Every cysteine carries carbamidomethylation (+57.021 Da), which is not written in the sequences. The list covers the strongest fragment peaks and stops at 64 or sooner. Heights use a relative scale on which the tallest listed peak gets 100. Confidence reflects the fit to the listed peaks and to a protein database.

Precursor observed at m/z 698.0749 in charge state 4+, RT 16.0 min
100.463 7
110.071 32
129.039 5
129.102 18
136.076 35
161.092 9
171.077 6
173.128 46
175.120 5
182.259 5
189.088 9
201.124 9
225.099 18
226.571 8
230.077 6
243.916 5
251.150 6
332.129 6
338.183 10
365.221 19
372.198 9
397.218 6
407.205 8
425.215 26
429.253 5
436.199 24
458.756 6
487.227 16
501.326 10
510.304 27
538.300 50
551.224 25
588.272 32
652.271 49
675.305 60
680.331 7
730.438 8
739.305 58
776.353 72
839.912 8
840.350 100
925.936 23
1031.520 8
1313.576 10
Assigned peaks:
175.120	y1 +R
436.199	y3 +NM(ox)
551.224	y4 +D
652.271	y5 +T
739.305	y6 +S
840.350	y7 +T
201.124	b2 +SL
425.215	b4 +SH
538.300	b5 +L
839.912	b15²⁺
925.936	b17²⁺ +DG
372.198	y3-CH4SO
487.227	y4-CH4SO
588.272	y5-CH4SO
675.305	y6-CH4SO
776.353	y7-CH4SO
407.205	b4-H2O
173.128	a2
397.218	a4
510.304	a5
161.092	internal TS-CO
171.077	internal TS-H2O
189.088	internal TS
225.099	internal SH
230.077	internal DN
251.150	internal HL
338.183	internal LSH
110.071	immonium H
136.076	immonium Y
Suggested sequence: SLSHLPLHSNKEDGYDGVTSTDNM(ox)R
Conf.: 0.90
Modified residues: oxidation on M24
Calculated mass: 2788.2722 Da
Share of listed intensity explained: 86%
Protein's organism: Mus musculus

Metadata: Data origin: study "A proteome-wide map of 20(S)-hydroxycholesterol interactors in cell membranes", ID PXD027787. The sample is from Mus musculus. Experimental condition: strain: NIH3T3; material: cell lysate; extract: biotinylated 20(S)-hydroxycholesterol probe pulldown. Peptides were generated by digestion with trypsin. Fragmentation technique: HCD.